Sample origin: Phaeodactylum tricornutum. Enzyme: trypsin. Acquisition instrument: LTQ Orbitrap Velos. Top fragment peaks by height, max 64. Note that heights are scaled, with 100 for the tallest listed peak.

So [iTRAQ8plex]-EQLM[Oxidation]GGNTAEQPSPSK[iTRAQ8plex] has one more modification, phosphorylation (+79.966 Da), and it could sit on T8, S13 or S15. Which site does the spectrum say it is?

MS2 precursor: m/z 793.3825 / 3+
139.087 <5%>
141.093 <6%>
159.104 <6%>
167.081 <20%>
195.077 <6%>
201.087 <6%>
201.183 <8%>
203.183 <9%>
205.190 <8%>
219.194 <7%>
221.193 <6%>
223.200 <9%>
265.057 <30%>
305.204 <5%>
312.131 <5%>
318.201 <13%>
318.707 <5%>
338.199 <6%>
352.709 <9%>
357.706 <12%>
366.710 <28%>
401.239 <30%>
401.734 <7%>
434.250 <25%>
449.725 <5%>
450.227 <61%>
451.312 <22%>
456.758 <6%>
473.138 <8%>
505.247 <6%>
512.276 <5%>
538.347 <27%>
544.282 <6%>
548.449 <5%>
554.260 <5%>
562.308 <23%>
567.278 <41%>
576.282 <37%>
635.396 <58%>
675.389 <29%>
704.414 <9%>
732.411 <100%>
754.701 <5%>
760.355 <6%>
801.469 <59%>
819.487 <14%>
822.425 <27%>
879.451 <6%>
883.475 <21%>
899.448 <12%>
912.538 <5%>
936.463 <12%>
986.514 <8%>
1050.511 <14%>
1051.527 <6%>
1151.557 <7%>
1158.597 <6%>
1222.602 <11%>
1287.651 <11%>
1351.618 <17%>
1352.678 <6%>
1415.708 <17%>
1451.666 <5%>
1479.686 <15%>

Ion evidence (y3++ at 318.201, y2 at 538.347 and y3 at 635.396) fits S13, not S15. For y5++ at 450.227, b10 at 1351.618 and b11 at 1479.686, S13 gives a match and placement on T8 gives none. The site is S13: [iTRAQ8plex]-EQLM[Oxidation]GGNTAEQPS[Phospho]PSK[iTRAQ8plex].

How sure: 99%
Peak annotations:
* 201.087 = AE internal
* 265.057 = PS[Phospho] internal
* 318.201 = y3++
* 352.709 = y4-H3PO4++
* 401.239 = y5-H3PO4++
* 434.250 = b1
* 450.227 = y5++
* 451.312 = y1
* 505.247 = y6-H2O++
* 538.347 = y2
* 562.308 = b2
* 635.396 = y3
* 675.389 = b3
* 704.414 = y4-H3PO4
* 801.469 = y5-H3PO4
* 822.425 = b4
* 879.451 = b5
* 899.448 = y5
* 936.463 = b6
* 986.514 = b7-CH4SO
* 1050.511 = b7
* 1151.557 = b8
* 1158.597 = b9-CH4SO
* 1222.602 = b9
* 1351.618 = b10
* 1479.686 = b11